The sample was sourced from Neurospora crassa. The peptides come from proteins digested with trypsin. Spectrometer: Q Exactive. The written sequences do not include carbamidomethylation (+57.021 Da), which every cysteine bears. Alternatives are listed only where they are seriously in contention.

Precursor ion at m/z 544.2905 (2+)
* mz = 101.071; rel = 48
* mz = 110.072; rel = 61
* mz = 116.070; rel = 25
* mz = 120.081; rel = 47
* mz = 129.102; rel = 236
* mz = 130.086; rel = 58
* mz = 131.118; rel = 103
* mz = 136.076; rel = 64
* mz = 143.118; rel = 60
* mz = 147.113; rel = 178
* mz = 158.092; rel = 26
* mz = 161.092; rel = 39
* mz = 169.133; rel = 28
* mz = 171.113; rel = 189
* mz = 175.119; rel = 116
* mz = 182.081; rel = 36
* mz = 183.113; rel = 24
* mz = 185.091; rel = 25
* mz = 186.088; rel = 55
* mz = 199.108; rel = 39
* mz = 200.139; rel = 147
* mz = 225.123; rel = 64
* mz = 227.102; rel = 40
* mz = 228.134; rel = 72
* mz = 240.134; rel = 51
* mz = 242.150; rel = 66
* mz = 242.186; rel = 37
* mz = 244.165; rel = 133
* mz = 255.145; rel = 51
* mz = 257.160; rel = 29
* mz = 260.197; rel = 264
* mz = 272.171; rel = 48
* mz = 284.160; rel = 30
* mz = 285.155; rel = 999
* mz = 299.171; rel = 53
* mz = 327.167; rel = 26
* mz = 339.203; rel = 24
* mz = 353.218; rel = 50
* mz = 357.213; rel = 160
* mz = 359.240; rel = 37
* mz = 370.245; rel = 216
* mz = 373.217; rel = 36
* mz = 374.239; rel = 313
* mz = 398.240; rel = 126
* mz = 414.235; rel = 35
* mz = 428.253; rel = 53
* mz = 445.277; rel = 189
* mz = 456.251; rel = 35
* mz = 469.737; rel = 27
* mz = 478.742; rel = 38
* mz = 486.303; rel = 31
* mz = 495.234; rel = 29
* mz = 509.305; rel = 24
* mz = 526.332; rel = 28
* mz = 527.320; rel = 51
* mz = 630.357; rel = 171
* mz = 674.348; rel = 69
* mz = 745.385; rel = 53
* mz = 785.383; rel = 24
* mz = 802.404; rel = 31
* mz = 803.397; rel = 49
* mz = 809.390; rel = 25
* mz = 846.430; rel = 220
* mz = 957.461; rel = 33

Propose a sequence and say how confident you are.
IQTDGSITPR
Match probability: 99%

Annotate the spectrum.
101.071 Q immonium
158.092 y1-NH3
175.119 y1
225.123 b2-NH3
242.150 b2
255.145 y2-NH3
272.171 y2
373.217 y3
478.742 y9-H2O^2
486.303 y4
630.357 y6
745.385 y7
846.430 y8
957.461 y9-NH3